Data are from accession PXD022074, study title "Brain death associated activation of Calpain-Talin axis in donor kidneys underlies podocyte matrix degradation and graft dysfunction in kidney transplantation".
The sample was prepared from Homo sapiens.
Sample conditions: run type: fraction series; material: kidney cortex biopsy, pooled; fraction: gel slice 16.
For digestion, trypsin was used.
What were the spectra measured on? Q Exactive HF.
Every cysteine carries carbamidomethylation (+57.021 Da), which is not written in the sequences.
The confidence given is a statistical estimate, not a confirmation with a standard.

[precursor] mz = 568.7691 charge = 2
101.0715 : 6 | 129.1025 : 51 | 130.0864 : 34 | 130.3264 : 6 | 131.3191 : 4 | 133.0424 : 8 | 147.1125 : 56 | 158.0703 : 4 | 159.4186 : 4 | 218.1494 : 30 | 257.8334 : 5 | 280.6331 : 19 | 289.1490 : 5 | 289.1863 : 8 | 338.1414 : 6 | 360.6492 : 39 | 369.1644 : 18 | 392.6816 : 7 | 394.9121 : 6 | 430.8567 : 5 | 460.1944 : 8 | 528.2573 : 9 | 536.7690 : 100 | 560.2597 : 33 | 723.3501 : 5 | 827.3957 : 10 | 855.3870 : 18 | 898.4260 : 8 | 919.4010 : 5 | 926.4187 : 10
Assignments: 147.1125 is y1 +K; 218.1494 is y2 +A; 289.1863 is y3 +A; 560.2597 is b5; 280.6331 is b5++; 360.6492 is b6++ +C; 460.1944 is b8++ +QA; 129.1025 is y1-H2O; 130.0864 is y1-NH3; 855.3870 is b8-CH4SO; 926.4187 is b9-CH4SO; 536.7690 is precursor-CH4SO++; 101.0715 is imm. Q; 133.0424 is imm. C(cam)
Call: RAM(ox)ANCQAAK (confident)
Mods: oxidation on M3
Elemental formula: C43H77N17O15S2
Theoretical neutral mass: 1135.5226 Da
Precursor error: +0.9 ppm
Bonds covered: 5 of 9
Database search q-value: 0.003
Organism: Homo sapiens